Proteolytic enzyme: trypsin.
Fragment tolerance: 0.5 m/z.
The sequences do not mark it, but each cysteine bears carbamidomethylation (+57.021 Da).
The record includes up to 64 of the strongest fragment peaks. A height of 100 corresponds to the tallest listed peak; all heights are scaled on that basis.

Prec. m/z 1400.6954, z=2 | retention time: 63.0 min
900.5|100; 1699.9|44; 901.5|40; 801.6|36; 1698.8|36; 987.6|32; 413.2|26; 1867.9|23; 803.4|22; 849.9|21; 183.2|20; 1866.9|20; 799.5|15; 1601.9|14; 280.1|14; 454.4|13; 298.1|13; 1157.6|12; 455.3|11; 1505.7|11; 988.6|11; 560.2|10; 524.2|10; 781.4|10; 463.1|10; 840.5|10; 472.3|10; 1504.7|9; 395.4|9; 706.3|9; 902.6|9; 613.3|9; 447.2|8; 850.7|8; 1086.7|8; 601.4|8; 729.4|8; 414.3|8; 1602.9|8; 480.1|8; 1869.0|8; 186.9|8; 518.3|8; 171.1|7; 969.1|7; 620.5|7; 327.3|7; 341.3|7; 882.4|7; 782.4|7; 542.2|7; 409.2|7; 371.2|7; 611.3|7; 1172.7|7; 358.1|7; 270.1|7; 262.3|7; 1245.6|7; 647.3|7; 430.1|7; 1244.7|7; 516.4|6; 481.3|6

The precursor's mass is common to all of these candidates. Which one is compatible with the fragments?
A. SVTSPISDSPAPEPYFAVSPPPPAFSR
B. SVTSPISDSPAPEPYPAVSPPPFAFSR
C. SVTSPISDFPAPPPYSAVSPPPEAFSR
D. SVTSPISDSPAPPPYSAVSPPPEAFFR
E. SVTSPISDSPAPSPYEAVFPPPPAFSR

Option: C; peptide: SVTSPISDFPAPPPYSAVSPPPEAFSR. Number of matched b and y ions: 5 for A, 5 for B, 18 for C, 2 for D and 5 for E.

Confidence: 0.99
Fragment assignments: {"900.5": "y8", "1699.9": "y16+i", "901.5": "y8+i", "801.6": "y15²⁺", "1698.8": "y16", "987.6": "y9", "1867.9": "y18+i", "803.4": "y7", "849.9": "y16²⁺", "1866.9": "y18", "1601.9": "y15", "454.4": "b5-H2O", "1157.6": "y11", "1505.7": "y14+i", "988.6": "y9+i", "472.3": "b5", "1504.7": "y14", "706.3": "y6", "1086.7": "y10", "1602.9": "y15+i", "480.1": "y4", "882.4": "y8-H2O", "409.2": "y3", "270.1": "b3-H2O", "262.3": "y2", "1244.7": "y12"}